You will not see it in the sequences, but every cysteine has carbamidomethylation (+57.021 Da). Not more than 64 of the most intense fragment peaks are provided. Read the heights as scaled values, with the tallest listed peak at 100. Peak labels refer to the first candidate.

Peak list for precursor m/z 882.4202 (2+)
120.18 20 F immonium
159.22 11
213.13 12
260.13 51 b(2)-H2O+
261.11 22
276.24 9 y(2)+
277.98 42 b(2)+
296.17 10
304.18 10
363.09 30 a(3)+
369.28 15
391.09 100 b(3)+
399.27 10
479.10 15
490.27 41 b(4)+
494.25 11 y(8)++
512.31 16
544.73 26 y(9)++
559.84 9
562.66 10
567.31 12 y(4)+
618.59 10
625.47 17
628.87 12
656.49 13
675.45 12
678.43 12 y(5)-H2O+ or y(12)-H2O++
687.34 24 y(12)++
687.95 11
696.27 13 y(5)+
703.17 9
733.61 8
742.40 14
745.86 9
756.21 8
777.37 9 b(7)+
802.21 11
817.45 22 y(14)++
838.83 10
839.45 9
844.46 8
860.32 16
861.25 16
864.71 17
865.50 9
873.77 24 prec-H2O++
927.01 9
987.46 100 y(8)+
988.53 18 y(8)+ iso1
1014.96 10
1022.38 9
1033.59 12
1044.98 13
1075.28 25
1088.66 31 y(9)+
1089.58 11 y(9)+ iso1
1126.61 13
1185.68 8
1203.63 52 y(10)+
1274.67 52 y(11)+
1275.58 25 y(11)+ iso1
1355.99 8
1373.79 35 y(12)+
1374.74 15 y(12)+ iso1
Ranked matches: {"(carb)-SFIVADTPGHEQYTR": "90%"}
Elemental formula: C77H114N22O26 | Calculated monoisotopic mass: 1762.8275 Da | Bond coverage: 10 of 14 | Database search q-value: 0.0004 | Species: Methylorubrum extorquens | Observed mass: 1762.826 Da | Order not shown by the fragments: P8-H10, Q12-Y13, T14-R15

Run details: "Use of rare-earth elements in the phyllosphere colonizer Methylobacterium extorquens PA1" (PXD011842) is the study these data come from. Species: Methylorubrum extorquens PA1. Sample conditions: strain: PA1; material: bacterial cells. For digestion, trypsin was used. The measurements used Orbitrap Fusion as the mass spectrometer and HCD for fragmentation. Fragment tolerance: 0.5 m/z.